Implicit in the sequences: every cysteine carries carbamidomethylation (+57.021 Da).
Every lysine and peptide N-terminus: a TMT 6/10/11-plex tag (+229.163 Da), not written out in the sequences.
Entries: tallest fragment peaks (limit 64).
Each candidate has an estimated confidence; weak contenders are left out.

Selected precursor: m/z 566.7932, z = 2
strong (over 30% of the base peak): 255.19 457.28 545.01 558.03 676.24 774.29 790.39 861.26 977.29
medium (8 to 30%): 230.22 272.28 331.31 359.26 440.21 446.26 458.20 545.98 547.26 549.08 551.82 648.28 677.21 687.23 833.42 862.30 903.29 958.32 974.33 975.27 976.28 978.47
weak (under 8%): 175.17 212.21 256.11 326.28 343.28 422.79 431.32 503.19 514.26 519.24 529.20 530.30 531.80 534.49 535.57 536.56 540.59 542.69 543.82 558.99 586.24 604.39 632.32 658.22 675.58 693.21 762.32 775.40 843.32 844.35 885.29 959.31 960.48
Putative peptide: ESTENAPR (confident)
Formula: C43[13C]4H78N13[15N]O18
Error: -0.4 ppm
Intensity explained: 64%
Cleavages seen: 7 of 7
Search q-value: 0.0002
Protein: Pro-neuropeptide Y (Npy, P57774)
Organism: Mus musculus
Measured neutral mass: 1131.572 Da
Order not shown by the fragments: none
Interpreted peaks:
* 175.17 = y1
* 272.28 = y2
* 326.28 = y3-17
* 331.31 = a1
* 343.28 = y3
* 359.26 = b1
* 440.21 = y4-17
* 446.26 = b2
* 457.28 = y4
* 458.20 = y4 13C
* 519.24 = a3
* 529.20 = b3-18
* 547.26 = b3
* 558.03 = precursor-18(2+)
* 586.24 = y5
* 648.28 = a4
* 658.22 = b4-18
* 676.24 = b4
* 677.21 = b4 13C
* 687.23 = y6
* 762.32 = a5
* 774.29 = y7
* 775.40 = y7 13C
* 790.39 = b5
* 833.42 = a6
* 843.32 = b6-18
* 861.26 = b6
* 862.30 = b6 13C
* 958.32 = b7
* 959.31 = b7 13C

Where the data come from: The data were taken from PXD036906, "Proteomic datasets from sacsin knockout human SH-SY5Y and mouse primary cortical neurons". Sample source (organism): Mus musculus. Protease used: trypsin. The peptide ions were fragmented by CID. Low-resolution MS/MS; allow 0.5 m/z on fragment masses.